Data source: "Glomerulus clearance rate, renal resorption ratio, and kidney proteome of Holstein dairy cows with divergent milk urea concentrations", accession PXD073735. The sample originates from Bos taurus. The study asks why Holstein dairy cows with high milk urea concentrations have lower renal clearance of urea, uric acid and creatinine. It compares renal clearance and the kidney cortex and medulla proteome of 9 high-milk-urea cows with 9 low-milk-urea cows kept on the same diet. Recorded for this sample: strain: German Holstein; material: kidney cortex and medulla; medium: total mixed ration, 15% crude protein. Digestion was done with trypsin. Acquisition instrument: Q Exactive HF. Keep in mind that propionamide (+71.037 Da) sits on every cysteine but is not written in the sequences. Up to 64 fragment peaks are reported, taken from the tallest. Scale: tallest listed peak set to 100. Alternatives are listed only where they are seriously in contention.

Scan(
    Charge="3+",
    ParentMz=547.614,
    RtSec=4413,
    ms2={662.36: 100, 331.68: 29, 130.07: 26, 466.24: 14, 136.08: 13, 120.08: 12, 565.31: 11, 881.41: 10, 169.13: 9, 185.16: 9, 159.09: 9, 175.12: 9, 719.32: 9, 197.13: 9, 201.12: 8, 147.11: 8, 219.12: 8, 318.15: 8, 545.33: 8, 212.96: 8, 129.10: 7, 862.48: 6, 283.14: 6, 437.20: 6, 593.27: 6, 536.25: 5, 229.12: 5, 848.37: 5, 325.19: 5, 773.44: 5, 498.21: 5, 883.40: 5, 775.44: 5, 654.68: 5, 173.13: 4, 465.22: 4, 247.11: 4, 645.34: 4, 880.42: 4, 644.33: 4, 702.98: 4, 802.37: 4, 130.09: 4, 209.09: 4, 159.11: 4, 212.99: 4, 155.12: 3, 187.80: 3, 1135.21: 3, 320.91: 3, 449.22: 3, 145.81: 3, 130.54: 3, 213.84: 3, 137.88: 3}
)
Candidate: M[Oxidation]VAFAGWSLPVQYR
Estimated probability: 99%
Other contenders: none
Mods: oxidation on M1
Formula: C77H113N19O19S
Theoretical neutral mass: 1639.8181 Da
Explained intensity: 62%
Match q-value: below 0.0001
Species: Bos taurus
Precursor neutral mass: 1639.820 Da
Explained peaks:
120.08,imm(F)
136.08,imm(Y)
159.09,imm(W)
169.13,int. PV-CO
173.13,int. SL-CO
175.12,y1
197.13,int. PV
201.12,int. SL
219.12,a2
247.11,b2
318.15,b3
325.19,int. PVQ
331.68,y5²⁺
449.22,y3-NH3
465.22,b4
466.24,y3
536.25,b5
565.31,y4
593.27,b6
645.34,y5-NH3
662.36,y5
775.44,y6
848.37,b8-H2O
862.48,y7